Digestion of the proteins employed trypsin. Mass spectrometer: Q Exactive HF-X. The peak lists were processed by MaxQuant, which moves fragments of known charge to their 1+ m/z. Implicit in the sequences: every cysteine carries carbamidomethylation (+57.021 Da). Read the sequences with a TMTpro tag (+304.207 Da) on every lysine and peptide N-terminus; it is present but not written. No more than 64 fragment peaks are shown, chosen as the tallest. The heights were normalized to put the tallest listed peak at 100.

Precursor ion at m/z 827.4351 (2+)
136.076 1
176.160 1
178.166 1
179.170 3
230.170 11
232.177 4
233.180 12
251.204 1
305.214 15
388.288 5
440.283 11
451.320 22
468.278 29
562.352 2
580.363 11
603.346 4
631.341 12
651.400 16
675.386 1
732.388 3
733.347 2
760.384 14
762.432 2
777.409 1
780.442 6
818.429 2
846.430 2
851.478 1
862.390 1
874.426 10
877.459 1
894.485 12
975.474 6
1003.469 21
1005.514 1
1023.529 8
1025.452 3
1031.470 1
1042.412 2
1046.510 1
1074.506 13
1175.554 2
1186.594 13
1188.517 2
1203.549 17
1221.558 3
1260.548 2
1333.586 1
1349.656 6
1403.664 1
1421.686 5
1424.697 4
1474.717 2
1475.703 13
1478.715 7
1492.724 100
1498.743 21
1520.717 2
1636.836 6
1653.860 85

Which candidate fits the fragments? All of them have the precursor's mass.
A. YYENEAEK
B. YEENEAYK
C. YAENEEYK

Best fit: A
Per candidate, the matched b and y ions number 14 for A, 4 for B and 4 for C.

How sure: secure
Assignments:
136.076	immonium Y
305.214	intact tag
440.283	a1
451.320	y1
468.278	b1
562.352	y2-18
580.363	y2
603.346	a2
631.341	b2
651.400	y3
732.388	a3
760.384	b3
762.432	y4-18
780.442	y4
818.429	parent-18^2
846.430	a4
874.426	b4
877.459	y5-17
894.485	y5
975.474	a5
1003.469	b5
1005.514	y6-18
1023.529	y6
1046.510	a6
1074.506	b6
1175.554	a7
1186.594	y7
1203.549	b7
1653.860	parent